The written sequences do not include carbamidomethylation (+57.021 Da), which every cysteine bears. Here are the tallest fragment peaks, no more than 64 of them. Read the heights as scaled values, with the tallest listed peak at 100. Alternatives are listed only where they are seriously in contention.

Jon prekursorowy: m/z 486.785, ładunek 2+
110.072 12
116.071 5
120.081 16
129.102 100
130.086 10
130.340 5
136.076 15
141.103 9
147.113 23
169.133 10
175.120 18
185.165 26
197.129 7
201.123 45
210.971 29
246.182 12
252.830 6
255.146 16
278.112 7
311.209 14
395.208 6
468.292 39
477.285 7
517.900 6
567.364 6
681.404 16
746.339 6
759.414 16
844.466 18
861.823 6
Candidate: KYNVPVPR, 99%
Molecular formula: C45H73N13O11
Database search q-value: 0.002
Protein: Succinate--CoA ligase [ADP-forming] subunit beta (sucC, Q0KE75)
Observed mass: 971.555 Da
Interpreted peaks: Y immonium at 136.076 | y1 at 175.120 | y2-NH3 at 255.146 | y4 at 468.292 | y5 at 567.364 | y6 at 681.404 | y7 at 844.466

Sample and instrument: Sample species: Cupriavidus necator H16. Recorded for this sample: strain: Re2058/pCB113 (derived from H16); material: promoter pull-down eluate from crude protein extract; medium: mineral salts medium with canola oil and urea; treatment: promoter DNA pull-down. Protein cleavage by trypsin. Mass spectrometer used: Q Exactive HF. Fragments with a clear isotope pattern were recalculated as singly charged ions.